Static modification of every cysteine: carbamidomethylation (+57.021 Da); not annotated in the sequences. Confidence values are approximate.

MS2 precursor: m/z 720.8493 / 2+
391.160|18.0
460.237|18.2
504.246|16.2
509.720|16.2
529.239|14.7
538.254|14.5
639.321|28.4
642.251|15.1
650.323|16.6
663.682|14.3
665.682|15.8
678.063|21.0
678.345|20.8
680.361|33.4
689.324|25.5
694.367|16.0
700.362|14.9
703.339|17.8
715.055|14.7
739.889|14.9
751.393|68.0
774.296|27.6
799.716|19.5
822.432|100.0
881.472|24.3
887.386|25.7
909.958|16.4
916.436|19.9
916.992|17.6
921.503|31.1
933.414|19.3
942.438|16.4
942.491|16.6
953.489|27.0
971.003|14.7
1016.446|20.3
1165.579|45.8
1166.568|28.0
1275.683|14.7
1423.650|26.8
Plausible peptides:
1. FQDEVAASEGFLK (99%)
Modified residues: none | Elemental formula: C65H97N15O22 | Theoretical neutral mass: 1439.6933 Da | Error: -6.4 ppm | Share of listed intensity explained: 31% | Bonds covered: 6 of 12 | Precursor neutral mass: 1439.684 Da | Peptide ends: one end was not made by the enzyme | Order taken from the database: F1-Q2, S8-K13
Peaks accounted for:
- b3, 391.16
- y6, 680.36
- y7, 751.39
- y8, 822.43
- y9, 921.50
- y11, 1165.58

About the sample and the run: Species listed for the study: Saccharomyces cerevisiae and Escherichia coli str. K-12 substr. W3110. The study develops a workflow to enrich newly synthesised proteins labelled by BONCAT (azidohomoalanine) using click chemistry and streptavidin affinity capture for metaproteomics. It was tested on a mixture of AHA-labelled E. coli shifted from glucose to lactose and unlabelled yeast. It was then applied to a laboratory biogas reactor community shifted from glucose to ethanol. Experimental condition: extract: newly synthesised protein eluate (amino acid-blocked streptavidin beads). The digest was prepared with trypsin. The instrument was Bruker Daltonics timsTOF series.